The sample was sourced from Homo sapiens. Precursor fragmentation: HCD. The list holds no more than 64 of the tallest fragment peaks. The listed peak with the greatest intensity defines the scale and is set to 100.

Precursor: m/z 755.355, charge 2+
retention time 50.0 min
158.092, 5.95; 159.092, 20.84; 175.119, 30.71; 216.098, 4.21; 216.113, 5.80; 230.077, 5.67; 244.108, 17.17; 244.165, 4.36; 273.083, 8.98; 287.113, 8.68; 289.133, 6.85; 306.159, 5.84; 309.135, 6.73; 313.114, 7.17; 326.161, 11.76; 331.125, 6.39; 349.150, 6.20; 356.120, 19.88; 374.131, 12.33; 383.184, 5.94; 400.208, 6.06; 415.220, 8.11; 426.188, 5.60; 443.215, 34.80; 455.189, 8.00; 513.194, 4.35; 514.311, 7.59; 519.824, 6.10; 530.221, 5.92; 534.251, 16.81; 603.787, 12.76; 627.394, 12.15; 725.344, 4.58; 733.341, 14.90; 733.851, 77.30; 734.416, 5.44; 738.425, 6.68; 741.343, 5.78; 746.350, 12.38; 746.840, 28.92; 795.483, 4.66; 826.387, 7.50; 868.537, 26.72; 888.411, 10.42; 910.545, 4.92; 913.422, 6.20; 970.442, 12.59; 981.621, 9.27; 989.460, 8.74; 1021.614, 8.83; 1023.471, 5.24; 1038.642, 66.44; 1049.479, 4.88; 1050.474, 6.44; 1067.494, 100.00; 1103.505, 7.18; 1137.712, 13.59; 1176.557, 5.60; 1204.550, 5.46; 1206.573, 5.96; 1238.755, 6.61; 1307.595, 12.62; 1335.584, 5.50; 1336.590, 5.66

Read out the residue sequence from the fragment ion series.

At charge 2+, a precursor m/z of 755.355 gives a neutral mass of 1508.695 Da.

The y series goes from the C-terminus, and its starting value is water plus a proton (19.018):
y1 175.119: +156.101 = R
y2 306.159: +131.040 = M
y? 826.387: +520.228 = a gap that this step does not resolve
y? 913.422: +87.035 = S
y? 970.442: +57.020 = G
y? 1067.494: +97.052 = P
From the end of the y ladder to the whole peptide (MH+): 442.21 = a gap that this step does not resolve

b ions: N-terminus first, starting mass one proton (1.007):
b? 287.113: +286.106 = a gap that this step does not resolve
b? 443.215: +156.102 = R
b? 741.343: +298.128 = a gap that this step does not resolve
b? 888.411: +147.068 = F
b? 989.460: +101.049 = T
b? 1103.505: +114.045 = N
b? 1204.550: +101.045 = T
b? 1335.584: +131.034 = M
Last b -> MH+ - H2O (whole peptide): 156.11 = R

Across the two ladders, b 741.343 to the complement of y 826.387: 57.02 = G

Partial sequence: <286.106>RPGSGFTNTMR.

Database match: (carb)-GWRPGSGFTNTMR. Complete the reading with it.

286.106 Da is (carb)-GW, whose residues add up to 286.107.
Calculated mass 1508.694 Da; observed 1508.695 Da.

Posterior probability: 99%
Assigned peaks: 158.092 [y1-NH3] | 159.092 [imm(W)] | 175.119 [y1] | 216.098 [int(TN)] | 287.113 [b2] | 289.133 [y2-NH3] | 306.159 [y2] | 349.150 [int(GSGF)] | 415.220 [a3] | 426.188 [b3-NH3] | 443.215 [b3] | 534.251 [y10++] | 603.787 [y11-NH3++] | 741.343 [b7] | 746.350 [prec-H2O++] | 746.840 [prec-NH3++] | 826.387 [y7] | 888.411 [b8] | 913.422 [y8] | 970.442 [y9] | 989.460 [b9] | 1049.479 [y10-H2O] | 1050.474 [y10-NH3] | 1067.494 [y10] | 1103.505 [b10] | 1176.557 [a11] | 1204.550 [b11] | 1206.573 [y11-NH3] | 1307.595 [a12] | 1335.584 [b12] | 1336.590 [b12 13C]